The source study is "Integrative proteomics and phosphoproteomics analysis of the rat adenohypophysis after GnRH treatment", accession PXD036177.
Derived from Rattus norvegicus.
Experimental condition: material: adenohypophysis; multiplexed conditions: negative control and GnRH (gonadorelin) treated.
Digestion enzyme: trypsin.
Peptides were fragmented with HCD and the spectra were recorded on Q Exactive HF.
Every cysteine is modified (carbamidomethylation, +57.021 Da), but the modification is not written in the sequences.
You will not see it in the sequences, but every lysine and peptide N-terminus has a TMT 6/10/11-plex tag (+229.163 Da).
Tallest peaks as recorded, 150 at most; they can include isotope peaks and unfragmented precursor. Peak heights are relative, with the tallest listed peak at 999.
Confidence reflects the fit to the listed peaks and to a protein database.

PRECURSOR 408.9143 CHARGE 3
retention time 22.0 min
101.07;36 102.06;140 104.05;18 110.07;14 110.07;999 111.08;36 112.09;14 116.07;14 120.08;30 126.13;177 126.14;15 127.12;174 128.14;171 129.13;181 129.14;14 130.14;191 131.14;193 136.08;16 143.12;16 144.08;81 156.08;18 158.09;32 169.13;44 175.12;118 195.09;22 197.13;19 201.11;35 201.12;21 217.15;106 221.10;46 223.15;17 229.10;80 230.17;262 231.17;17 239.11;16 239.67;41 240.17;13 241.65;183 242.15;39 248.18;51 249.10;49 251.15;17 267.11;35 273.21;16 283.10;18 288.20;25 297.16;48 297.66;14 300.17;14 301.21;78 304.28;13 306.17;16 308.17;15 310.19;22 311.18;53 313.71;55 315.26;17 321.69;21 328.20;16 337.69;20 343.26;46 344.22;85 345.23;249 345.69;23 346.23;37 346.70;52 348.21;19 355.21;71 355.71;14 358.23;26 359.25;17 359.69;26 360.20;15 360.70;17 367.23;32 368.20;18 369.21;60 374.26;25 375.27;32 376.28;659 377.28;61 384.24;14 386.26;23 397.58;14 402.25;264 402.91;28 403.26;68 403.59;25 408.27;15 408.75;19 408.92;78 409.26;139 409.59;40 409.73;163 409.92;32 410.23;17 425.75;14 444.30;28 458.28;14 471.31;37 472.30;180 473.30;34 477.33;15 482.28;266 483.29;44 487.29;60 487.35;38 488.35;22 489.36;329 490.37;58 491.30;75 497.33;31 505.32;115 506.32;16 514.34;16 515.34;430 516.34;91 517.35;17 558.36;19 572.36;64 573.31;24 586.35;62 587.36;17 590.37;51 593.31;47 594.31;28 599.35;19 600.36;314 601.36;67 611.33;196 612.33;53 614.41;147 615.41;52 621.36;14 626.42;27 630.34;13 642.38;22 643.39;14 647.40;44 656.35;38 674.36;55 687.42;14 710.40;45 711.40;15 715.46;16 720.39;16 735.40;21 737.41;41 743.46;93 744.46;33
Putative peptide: ATLVEHGIR
Confidence: near certain
Calculated monoisotopic mass: 1223.7189 Da; Precursor mass error: +1.8 ppm; Bond coverage: 8 of 8; From protein: Acetyl-CoA carboxylase 1 (Acaca, P11497); Protein's organism: Rattus norvegicus; Residues the ladder does not order: none
Labelled peaks:
175.12 → y1
288.20 → y2
345.23 → y3
482.28 → y4
241.65 → y4^2
611.33 → y5
306.17 → y5^2
710.40 → y6
301.21 → b1
402.25 → b2
515.34 → b3
614.41 → b4
743.46 → b5
158.09 → y1-17
328.20 → y3-17
593.31 → y5-18
297.16 → y5-18^2
384.24 → b2-18
497.33 → b3-18
273.21 → a1
374.26 → a2
487.35 → a3
402.91 → precursor-18^3
408.92 → precursor^3
195.09 → internal-HG
249.10 → internal-EH-18
267.11 → internal-EH
308.17 → internal-HGI
102.06 → imm(E)
110.07 → imm(H)
112.09 → imm(R-17)
230.17 → whole tag
126.13 → reporter
127.12 → reporter
128.14 → reporter
129.13 → reporter
129.14 → reporter
130.14 → reporter
131.14 → reporter
111.08 → imm(H) isotope
231.17 → whole tag isotope
242.15 → y4^2 isotope
297.66 → y5-18^2 isotope
346.23 → y3 isotope
403.26 → b2 isotope
483.29 → y4 isotope
488.35 → a3 isotope
516.34 → b3 isotope
517.35 → b3 2nd isotope
612.33 → y5 isotope
615.41 → b4 isotope
711.40 → y6 isotope
744.46 → b5 isotope